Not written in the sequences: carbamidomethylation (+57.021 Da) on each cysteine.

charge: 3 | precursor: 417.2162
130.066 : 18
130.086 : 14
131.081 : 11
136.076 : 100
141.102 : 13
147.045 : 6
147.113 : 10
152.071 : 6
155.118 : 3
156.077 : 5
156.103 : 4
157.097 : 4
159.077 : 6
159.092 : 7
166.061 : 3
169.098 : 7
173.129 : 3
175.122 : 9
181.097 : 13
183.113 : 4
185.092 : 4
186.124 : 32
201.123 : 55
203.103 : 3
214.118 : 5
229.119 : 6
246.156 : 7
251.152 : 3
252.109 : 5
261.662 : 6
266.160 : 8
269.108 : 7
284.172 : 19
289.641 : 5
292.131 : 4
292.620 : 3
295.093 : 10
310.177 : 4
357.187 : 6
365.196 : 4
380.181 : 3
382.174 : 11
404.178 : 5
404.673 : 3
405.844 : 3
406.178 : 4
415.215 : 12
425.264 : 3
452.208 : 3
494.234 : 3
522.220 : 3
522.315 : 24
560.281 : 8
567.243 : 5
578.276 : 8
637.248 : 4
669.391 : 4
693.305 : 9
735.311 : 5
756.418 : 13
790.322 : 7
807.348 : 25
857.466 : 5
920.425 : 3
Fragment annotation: imm(Y) at 136.076; y4 at 522.315; y6 at 756.418; y1 at 175.122; y4++ at 261.662; y7 at 857.466; b2 at 292.131; y5 at 669.391; y3 at 425.264
Sequences that fit:
1) YQTTSFPHIR | 0.99
Modified residues: none | Calculated mass: 1248.6251 Da | Bond coverage: 7 of 9 | Observed mass: 1248.627 Da
Apparently also in the isolation window: NVDINDYMHK/3 at m/z 416.86, with y1 at 147.113; b2 at 214.118; y2 at 284.172; y3 at 415.215; y4 at 578.276; y5 at 693.305; y6 at 807.348

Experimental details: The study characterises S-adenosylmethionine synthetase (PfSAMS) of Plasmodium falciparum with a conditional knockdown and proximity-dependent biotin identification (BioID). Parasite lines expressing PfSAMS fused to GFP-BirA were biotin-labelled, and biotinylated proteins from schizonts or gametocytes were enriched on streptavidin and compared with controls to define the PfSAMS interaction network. Protein digestion was performed with trypsin. Fragmentation | HCD.